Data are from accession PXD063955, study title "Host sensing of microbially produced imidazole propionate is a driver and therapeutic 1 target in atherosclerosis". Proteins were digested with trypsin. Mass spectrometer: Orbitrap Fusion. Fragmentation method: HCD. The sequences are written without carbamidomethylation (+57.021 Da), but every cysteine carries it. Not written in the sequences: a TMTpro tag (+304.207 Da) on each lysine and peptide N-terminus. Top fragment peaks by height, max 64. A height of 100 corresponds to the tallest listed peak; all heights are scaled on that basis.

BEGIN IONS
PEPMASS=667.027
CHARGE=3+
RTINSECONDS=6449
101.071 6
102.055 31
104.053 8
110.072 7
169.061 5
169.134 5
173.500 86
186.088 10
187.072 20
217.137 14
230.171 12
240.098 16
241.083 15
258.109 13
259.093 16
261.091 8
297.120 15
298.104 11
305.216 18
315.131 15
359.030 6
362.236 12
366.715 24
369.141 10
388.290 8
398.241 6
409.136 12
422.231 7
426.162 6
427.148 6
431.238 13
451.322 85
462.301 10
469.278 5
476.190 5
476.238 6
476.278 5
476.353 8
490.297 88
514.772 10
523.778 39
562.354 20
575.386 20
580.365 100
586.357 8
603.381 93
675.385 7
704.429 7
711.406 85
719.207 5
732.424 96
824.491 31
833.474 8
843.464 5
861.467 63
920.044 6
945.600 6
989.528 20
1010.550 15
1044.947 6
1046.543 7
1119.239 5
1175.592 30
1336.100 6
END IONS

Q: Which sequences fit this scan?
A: GQIEEQGELMEK
How sure: 99%

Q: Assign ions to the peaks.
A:
| m/z | ion |
|---|---|
| 451.322 | y1 +K |
| 580.365 | y2 +E |
| 711.406 | y3 +M |
| 824.491 | y4 +L |
| 1010.550 | y6 +GE |
| 362.236 | b1 +G |
| 490.297 | b2 +Q |
| 603.381 | b3 +I |
| 732.424 | b4 +E |
| 861.467 | b5 +E |
| 989.528 | b6 +Q |
| 1046.543 | b7 +G |
| 1175.592 | b8 +E |
| 562.354 | y2-18 |
| 586.357 | b3-17 |
| 843.464 | b5-18 |
| 462.301 | a2 |
| 575.386 | a3 |
| 704.429 | a4 |
| 833.474 | a5 |
| 169.061 | int. GE-18 |
| 186.088 | int. QG |
| 187.072 | int. GE |
| 240.098 | int. EQ-18 |
| 241.083 | int. EE-18 |
| 258.109 | int. EQ |
| 259.093 | int. EE |
| 261.091 | int. ME |
| 297.120 | int. EQG-18 |
| 315.131 | int. EQG |
| 101.071 | immonium Q |
| 102.055 | immonium E |
| 104.053 | immonium M |
| 305.216 | tag ion |

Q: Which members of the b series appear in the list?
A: b1, b2, b3, b4, b5, b6, b7 and b8.

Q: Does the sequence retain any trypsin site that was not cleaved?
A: No missed cleavages.